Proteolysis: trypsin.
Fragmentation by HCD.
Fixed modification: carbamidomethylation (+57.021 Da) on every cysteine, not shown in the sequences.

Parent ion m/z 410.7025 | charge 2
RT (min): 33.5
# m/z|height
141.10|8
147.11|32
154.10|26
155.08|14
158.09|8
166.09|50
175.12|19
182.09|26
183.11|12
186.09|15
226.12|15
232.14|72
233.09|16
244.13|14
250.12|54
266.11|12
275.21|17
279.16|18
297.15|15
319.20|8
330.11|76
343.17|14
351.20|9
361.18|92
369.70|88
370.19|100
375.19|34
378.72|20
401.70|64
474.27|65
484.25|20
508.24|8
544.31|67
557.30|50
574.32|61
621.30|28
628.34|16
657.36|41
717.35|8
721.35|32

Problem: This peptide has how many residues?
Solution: 7 residues.

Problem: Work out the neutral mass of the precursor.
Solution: Applying (m/z − 1.00728) × 2 yields 819.390 Da.

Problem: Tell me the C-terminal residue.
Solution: Arginine, i.e. R.

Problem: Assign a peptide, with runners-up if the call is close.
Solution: QAM[Oxidation]IEGR
Reliability: 99%
Close rivals: none found

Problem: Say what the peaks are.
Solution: 158.09 = y1-NH3; 175.12 = y1; 182.09 = b2-H2O; 232.14 = y2; 330.11 = b3-NH3; 343.17 = y3-H2O; 361.18 = y3; 401.70 = prec-H2O^2; 474.27 = y4; 557.30 = y5-CH4SO; 621.30 = y5; 628.34 = y6-CH4SO